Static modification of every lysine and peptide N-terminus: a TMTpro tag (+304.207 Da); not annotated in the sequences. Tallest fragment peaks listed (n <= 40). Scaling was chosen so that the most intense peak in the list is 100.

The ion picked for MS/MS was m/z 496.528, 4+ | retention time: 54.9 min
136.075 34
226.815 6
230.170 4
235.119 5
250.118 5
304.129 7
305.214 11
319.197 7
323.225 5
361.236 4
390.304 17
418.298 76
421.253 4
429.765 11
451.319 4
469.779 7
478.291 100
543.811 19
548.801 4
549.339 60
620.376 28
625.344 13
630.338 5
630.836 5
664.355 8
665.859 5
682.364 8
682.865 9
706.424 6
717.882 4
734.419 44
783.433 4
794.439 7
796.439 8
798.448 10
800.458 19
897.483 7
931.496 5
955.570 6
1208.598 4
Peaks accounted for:
  361.24 y3++ +NKR
  429.77 y4++ +H
  955.57 y5+ +P
  478.29 y5++
  319.20 y5+++
  543.81 y6++ +M
  625.34 y7++ +Y
  682.36 y8++ +N
  717.88 y9++ +A
  418.30 b1+ +I
  549.34 b2+ +M
  620.38 b3+ +A
  734.42 b4+ +N
  897.48 b5+ +Y
  421.25 y4-NH3++
  469.78 y5-NH3++
  390.30 a1+
  706.42 a4+
  235.12 internal-PH
  136.08 immonium Y
  305.21 cleaved tag
  682.87 y8++ iso1
Best match: IMANYMPHNKR
P(correct): 99%
Modified residues: only the fixed ones | Calculated monoisotopic mass: 1982.0839 Da | Matched intensity: 81% | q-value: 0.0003 | Residues whose order the peaks leave open: N9-R11

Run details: Cleaved with trypsin. Recorded on Orbitrap Fusion Lumos.